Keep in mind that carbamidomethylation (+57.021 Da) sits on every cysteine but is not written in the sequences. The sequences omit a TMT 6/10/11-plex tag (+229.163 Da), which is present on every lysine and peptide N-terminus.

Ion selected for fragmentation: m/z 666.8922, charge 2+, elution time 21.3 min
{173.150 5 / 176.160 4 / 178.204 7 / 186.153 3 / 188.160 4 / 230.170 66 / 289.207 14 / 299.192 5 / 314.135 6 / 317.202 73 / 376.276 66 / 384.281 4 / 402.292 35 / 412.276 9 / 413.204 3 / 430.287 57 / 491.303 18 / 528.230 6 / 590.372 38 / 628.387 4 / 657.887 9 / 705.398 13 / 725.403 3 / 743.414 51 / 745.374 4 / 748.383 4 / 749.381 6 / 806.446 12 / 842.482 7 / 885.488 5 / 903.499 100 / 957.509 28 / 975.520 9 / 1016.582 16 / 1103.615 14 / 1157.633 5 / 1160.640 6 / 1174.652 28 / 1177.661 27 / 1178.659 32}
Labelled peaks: {"230.170": "whole tag", "289.207": "a1", "314.135": "internal-PTD", "317.202": "b1", "376.276": "y1", "402.292": "a2", "412.276": "b2-H2O", "413.204": "internal-PTDV", "430.287": "b2", "491.303": "y2", "528.230": "internal-PTDVD", "590.372": "y3", "628.387": "b4", "657.887": "p-H2O++", "705.398": "y4", "725.403": "b5-H2O", "743.414": "b5", "806.446": "y5", "842.482": "b6", "885.488": "y6-H2O", "903.499": "y6", "957.509": "b7", "1016.582": "y7"}
Ranking:
  SLPTDVDK (0.99)
Chemical formula: C53[13C]8H103N11[15N]2O19; Theoretical neutral mass: 1331.7702 Da; Backbone bonds with an ion: 7 of 7; Protein: Inorganic pyrophosphatase (Ppa1, Q9D819); Termini: one end was not made by the enzyme

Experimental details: Taxon: Mus musculus. Experimental condition: run type: fraction series; material: liver; genotype: Hlcs floxed; time: 24 h fasted; tmt mix: eGFP-injected control and iCre-injected Hlcs liver knockout; fraction: 1. Proteins were proteolysed with trypsin. MS instrument: Orbitrap Fusion Lumos | fragmentation: HCD.